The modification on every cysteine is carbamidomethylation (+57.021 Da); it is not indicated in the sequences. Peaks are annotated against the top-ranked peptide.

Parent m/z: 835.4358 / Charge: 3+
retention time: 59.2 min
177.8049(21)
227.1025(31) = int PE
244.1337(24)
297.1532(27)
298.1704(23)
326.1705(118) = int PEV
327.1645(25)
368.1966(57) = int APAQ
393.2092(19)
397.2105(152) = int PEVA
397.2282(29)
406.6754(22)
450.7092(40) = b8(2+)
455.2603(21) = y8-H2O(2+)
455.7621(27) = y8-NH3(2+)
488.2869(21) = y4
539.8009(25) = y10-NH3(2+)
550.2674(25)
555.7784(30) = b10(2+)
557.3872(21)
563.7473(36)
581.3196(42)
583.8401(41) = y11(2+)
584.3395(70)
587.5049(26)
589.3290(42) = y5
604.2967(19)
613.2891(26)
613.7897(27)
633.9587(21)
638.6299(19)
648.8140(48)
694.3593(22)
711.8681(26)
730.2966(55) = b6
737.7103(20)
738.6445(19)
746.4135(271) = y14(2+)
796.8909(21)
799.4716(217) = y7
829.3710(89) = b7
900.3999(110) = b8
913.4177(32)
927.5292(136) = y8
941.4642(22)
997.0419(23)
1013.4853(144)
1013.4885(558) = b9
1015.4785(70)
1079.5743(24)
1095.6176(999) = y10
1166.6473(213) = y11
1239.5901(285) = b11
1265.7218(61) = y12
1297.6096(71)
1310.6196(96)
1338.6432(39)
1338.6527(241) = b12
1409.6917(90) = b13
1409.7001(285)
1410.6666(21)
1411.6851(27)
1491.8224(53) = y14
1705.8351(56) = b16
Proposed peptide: THCPYAVALPEVAPAQPLTEALR, 99%
Modifications: only the fixed ones
Monoisotopic mass: 2503.2893 Da
Error: -1.5 ppm
Share of listed intensity explained: 73%
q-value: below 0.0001
Protein: Integrator complex assembly factor BRAT1 (BRAT1, Q6PJG6)
Protein's organism: Homo sapiens
Measured neutral mass: 2503.286 Da

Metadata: The material is from Homo sapiens. The sample: strain: FreeStyle 293-F; material: cells; treatment: vehicle (DMSO); time: 10 min. The peptides come from proteins digested with trypsin.